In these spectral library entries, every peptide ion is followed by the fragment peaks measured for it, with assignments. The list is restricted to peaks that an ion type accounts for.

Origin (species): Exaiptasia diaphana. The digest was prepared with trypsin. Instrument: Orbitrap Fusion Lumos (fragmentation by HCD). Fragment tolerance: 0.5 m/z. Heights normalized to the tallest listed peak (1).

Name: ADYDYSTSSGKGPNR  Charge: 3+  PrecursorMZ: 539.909
802.38:1.000 [y8]
136.06:0.522 [Y immonium]
803.37:0.434 [y8+i]
715.34:0.323 [y7]
233.16:0.172 [b4^2 or y7-18^3]
577.48:0.169 [y11^2]
635.05:0.154 [y12^2]
495.98:0.149 [y10^2 or b9^2]
443.29:0.102 [y4 or b8-18^2]
175.12:0.094 [y1]
159.06:0.080 [a2]
187.13:0.072 [b2]
903.52:0.062 [y9]
990.60:0.059 [y10]
628.43:0.048 [y6]
Assignment confidence: 0.99

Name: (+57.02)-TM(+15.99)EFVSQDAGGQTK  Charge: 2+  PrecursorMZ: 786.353
891.49:1.000 [y9]
768.50:0.828 [b6]
129.13:0.766 [y1-18]
446.35:0.748 [y9^2]
435.20:0.580 [b3]
990.55:0.531 [y10]
306.16:0.460 [b2]
769.43:0.460 [b6+i]
490.28:0.367 [y5]
582.29:0.362 [b4]
561.34:0.357 [y6]
1266.62:0.344 [y12]
1137.65:0.335 [y11]
676.42:0.301 [y7]
892.45:0.282 [y9+i]
777.62:0.268 [precursor-18^2]
543.31:0.256 [y6-18]
147.17:0.255 [y1]
131.17:0.248 [a1]
991.49:0.229 [y10+i]
1138.64:0.222 [y11+i]
1267.60:0.219 [y12+i]
554.33:0.219 [a4]
583.29:0.172 [b4+i]
230.10:0.168 [y2-18]
Assignment confidence: 0.90